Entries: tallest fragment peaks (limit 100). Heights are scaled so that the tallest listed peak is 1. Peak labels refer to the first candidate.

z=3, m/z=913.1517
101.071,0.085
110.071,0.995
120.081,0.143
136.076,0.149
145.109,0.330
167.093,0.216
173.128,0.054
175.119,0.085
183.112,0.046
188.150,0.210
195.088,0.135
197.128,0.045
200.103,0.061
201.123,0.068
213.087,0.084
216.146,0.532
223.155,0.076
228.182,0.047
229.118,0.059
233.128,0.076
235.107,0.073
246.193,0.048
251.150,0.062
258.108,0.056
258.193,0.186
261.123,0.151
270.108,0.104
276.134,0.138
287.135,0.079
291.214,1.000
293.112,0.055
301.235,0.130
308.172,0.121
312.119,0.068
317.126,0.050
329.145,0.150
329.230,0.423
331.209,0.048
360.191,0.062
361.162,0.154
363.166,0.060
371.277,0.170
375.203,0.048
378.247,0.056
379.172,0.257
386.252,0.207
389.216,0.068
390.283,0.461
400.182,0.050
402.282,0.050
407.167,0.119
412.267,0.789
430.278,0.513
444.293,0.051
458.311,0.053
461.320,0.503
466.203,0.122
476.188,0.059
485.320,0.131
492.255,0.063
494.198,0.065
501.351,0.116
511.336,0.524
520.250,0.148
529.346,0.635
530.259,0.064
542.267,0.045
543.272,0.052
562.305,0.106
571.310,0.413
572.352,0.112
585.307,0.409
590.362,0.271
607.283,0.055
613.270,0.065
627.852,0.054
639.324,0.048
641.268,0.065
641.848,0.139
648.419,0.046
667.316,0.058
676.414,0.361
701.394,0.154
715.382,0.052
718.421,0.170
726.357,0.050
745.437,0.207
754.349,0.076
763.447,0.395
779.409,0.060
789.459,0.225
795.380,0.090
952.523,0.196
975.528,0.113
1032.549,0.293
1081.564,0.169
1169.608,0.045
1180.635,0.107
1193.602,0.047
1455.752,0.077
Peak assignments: y1 +K[iTRAQ4plex] at 291.21, y2 +V at 390.28, y3 +A at 461.32, y4 +E at 590.36, y5 +Q at 718.42, y6 +A at 789.46, y7 +Y at 952.52, y8 +E at 1081.56, y9 +V at 1180.64, y11 +FQ at 1455.75, b1 +[iTRAQ4plex]-A at 216.15, b2 +I at 329.23, b3 +T at 430.28, b4 +V at 529.35, b5 +F at 676.41, b6 +S at 763.45, b8 +PD at 975.53, b9 +G at 1032.55, b10 +H at 1169.61, b10 2+ at 585.31, b11 2+ +L at 641.85, b12 2+ +F at 715.38, b13 2+ +Q at 779.41, y3-NH3 at 444.29, y4-H2O at 572.35, y5-NH3 at 701.39, b3-H2O at 412.27, b4-H2O at 511.34, b6-H2O at 745.44, a1 at 188.15, a2 at 301.24, a3 at 402.28, a4 at 501.35, a5 at 648.42, GH-CO internal at 167.09, TV-CO internal at 173.13, TV-H2O internal at 183.11, GH internal at 195.09, AQ internal at 200.10, TV internal at 201.12, PD internal at 213.09, HL-CO internal at 223.16, VE internal at 229.12, FS internal at 235.11, HL internal at 251.15, QE internal at 258.11, PDG internal at 270.11, FQ internal at 276.13, EY internal at 293.11, GHL internal at 308.17, AQE internal at 329.15, YAQ internal at 363.17, FQV internal at 375.20, LFQ internal at 389.22, AQEA internal at 400.18, PDGH internal at 407.17, PDGHL internal at 520.25, PDGHLF internal at 667.32, immonium Q at 101.07, immonium H at 110.07, immonium F at 120.08, immonium Y at 136.08, intact tag at 145.11
Likeliest peptide: [iTRAQ4plex]-AITVFSPDGHLFQVEYAQEAVK[iTRAQ4plex] (99%)
Chemical formula: C121[13C]6H193N29[15N]2O36
Monoisotopic mass: 2736.4367 Da
Mass error: -1.2 ppm
Share of listed intensity explained: 79%
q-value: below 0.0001
Measured neutral mass: 2736.433 Da

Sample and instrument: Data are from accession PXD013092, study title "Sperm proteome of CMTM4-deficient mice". Source species: Mus musculus. Conditions of this sample: material: sperm; itraq mix: Cmtm4 knockout and wild type. enzyme=trypsin. Tandem mass spectra were obtained on Q Exactive.